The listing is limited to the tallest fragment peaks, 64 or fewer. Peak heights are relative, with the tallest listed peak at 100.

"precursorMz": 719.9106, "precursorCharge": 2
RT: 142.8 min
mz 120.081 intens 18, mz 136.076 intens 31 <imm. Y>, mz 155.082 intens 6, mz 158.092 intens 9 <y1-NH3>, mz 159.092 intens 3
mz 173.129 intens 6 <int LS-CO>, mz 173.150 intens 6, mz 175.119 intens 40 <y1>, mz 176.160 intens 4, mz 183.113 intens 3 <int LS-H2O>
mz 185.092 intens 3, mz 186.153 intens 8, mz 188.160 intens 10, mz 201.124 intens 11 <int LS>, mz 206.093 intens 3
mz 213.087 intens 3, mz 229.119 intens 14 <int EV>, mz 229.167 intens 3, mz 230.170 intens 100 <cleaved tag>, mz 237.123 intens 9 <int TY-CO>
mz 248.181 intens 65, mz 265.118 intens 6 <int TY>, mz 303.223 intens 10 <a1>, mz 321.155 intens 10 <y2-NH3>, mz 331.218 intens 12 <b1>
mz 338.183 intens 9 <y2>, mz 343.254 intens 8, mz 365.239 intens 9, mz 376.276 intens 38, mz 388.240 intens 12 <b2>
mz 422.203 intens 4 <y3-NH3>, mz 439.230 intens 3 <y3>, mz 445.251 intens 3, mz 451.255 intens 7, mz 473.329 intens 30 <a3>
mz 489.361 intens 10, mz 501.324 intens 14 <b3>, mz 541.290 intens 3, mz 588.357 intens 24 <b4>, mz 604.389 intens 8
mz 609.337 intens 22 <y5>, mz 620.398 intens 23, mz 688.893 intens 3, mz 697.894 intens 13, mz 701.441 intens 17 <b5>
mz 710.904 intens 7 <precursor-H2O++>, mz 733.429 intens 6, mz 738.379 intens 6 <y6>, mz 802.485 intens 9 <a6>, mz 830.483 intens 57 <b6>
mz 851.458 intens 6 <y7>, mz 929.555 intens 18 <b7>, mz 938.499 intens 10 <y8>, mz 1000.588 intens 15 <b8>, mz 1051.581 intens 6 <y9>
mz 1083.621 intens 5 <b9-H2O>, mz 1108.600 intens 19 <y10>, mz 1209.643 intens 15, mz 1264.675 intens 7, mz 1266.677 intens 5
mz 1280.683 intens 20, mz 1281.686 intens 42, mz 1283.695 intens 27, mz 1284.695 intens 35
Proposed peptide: [+229.1629]-TGLSLEVATYR
Estimated probability: 0.99
PTMs: a TMT 6/10/11-plex tag on the N-terminus; Chemical formula: C61[13C]4H108N15[15N]O20; Precursor error: +2.5 ppm; Matched intensity: 57%; Protein match: Synemin (SYNM, O15061); Location: 302-312; Protein's organism: Homo sapiens; Residues whose order the peaks leave open: none

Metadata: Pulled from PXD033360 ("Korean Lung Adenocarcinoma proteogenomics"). Sample species: Homo sapiens. Protease for the digest: trypsin. Instrument: Q Exactive, HCD.